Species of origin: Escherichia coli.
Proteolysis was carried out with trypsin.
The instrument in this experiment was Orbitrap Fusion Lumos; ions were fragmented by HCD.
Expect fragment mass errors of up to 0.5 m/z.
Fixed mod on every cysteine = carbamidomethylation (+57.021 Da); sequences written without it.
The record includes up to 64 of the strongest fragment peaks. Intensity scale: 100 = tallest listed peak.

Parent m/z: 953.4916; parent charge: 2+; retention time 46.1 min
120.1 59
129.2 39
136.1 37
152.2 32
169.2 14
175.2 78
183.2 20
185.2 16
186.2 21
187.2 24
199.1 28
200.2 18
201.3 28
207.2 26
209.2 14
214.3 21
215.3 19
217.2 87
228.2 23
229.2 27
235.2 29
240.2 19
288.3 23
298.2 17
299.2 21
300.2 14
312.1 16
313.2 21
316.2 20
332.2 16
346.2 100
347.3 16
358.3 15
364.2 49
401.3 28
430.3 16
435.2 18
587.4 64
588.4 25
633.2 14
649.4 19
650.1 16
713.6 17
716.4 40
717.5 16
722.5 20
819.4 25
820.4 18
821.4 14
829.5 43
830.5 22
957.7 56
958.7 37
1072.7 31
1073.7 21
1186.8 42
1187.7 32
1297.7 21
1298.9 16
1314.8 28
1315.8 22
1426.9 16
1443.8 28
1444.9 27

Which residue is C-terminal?
R, arginine.

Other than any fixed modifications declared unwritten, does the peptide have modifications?
No, nothing to report.

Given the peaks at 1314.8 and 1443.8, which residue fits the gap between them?
The observed gap, 129.0, agrees with the residue mass of glutamate (E), 129.0.

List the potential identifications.
FSEVEQNDKLEWLIR [confident]

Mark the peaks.
* 175.2 = y1
* 207.2 = a2
* 217.2 = b2-H2O
* 235.2 = b2
* 288.3 = y2
* 346.2 = b3-H2O
* 364.2 = b3
* 401.3 = y3
* 435.2 = a4
* 587.4 = y4
* 588.4 = y4 iso1
* 713.6 = y11-H2O^2
* 716.4 = y5
* 717.5 = y5 iso1
* 722.5 = y11^2
* 829.5 = y6
* 830.5 = y6 iso1
* 957.7 = y7
* 958.7 = y7 iso1
* 1072.7 = y8
* 1073.7 = y8 iso1
* 1186.8 = y9
* 1187.7 = y9 iso1
* 1297.7 = y10-NH3
* 1298.9 = y10-NH3 iso1
* 1314.8 = y10
* 1315.8 = y10 iso1
* 1443.8 = y11
* 1444.9 = y11 iso1

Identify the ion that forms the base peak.
That's b3-H2O at m/z 346.2, in other words the first 3 residues (FSE), charge 1+ after loss of water.

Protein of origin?
Formate dehydrogenase-O iron-sulfur subunit (fdoH, P0AAJ5), residues 82 to 96.

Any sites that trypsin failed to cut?
1, after K9.